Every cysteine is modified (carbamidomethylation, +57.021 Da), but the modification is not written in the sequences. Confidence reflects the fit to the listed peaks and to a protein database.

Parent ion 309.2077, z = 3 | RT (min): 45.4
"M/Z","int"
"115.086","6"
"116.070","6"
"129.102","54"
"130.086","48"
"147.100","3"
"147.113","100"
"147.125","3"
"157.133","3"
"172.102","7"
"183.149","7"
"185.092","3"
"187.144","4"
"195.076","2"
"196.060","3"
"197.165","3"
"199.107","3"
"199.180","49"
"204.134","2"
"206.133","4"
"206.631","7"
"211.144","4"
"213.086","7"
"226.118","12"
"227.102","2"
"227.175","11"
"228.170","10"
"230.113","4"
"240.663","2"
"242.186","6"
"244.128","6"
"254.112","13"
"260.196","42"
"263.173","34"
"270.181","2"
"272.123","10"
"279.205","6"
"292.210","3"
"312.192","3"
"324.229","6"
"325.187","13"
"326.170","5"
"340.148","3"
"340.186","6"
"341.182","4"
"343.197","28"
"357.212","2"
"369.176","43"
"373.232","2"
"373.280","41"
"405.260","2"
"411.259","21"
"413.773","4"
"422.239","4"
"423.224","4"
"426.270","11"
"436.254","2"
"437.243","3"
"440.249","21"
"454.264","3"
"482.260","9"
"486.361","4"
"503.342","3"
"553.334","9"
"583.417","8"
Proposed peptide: VKDPLLIK (confidence 50%); alternatively VKDPLILK (confidence 50%)
Mass alone cannot separate the I and L versions.
Neutral mass: 924.601 Da
Labelled peaks (first sequence): 129.102 (y1-H2O) | 130.086 (y1-NH3) | 147.113 (y1) | 172.102 (b3++) | 185.092 (internal DP-CO) | 187.144 (y3++) | 199.180 (internal LL-CO) | 211.144 (b2-NH3) | 213.086 (internal DP) | 227.175 (internal LL) | 228.170 (b2) | 242.186 (y2-H2O) | 244.128 (internal KD) | 260.196 (y2) | 292.210 (y5++) | 324.229 (internal PLL) | 325.187 (b3-H2O) | 326.170 (b3-NH3) | 341.182 (internal KDP) | 343.197 (b3) | 373.280 (y3) | 405.260 (y7-NH3++) | 413.773 (y7++) | 422.239 (b4-H2O) | 423.224 (b4-NH3) | 440.249 (b4) | 454.264 (internal KDPL) | 486.361 (y4) | 553.334 (b5) | 583.417 (y5)

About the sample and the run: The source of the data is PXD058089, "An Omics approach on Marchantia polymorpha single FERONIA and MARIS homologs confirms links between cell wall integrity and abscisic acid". Material from Marchantia polymorpha was analysed. Experimental condition: run type: fraction series; material: thallus with rhizoids; pooled conditions: Tak-1, Tak-2, Mpfer-1, Mpmri-1; extract: strong cation exchange fractionation; fraction: SCX fraction 8. Protease for the digest: trypsin. Precursors were fragmented using HCD; instrument: Q Exactive Plus.